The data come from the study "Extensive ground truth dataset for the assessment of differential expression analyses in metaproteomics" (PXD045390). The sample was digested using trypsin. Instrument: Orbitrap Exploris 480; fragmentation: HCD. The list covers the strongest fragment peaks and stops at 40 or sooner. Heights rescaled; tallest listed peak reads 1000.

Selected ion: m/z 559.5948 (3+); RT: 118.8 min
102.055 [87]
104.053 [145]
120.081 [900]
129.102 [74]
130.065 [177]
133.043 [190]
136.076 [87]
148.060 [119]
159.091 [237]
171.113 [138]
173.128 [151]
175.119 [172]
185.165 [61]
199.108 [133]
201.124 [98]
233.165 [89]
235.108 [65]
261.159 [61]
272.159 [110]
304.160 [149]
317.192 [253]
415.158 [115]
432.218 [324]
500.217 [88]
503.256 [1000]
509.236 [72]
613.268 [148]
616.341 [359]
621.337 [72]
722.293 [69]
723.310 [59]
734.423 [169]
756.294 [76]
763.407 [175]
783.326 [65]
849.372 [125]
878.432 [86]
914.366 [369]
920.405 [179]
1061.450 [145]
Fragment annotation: {"y1": 175.119, "y3": 317.192, "y4": 432.218, "y5": 503.256, "y6": 616.341, "y7": 763.407, "y8": 878.432, "b4": 415.158, "b6": 613.268, "b8": 914.366, "b9": 1061.450, "internal PT-CO": 171.113, "internal PT": 199.108, "internal FI-CO": 233.165, "internal FI": 261.159, "imm(M)": 104.053, "imm(F)": 120.081, "imm(W)": 159.091}
Top hit: MPDAPTWDFIADAAR (99%)
PTMs: none | Monoisotopic mass: 1675.7664 Da | Error: -2.3 ppm | Matched intensity: 67% | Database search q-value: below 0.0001 | Stretches of unproven order: M1-A4, P5-T6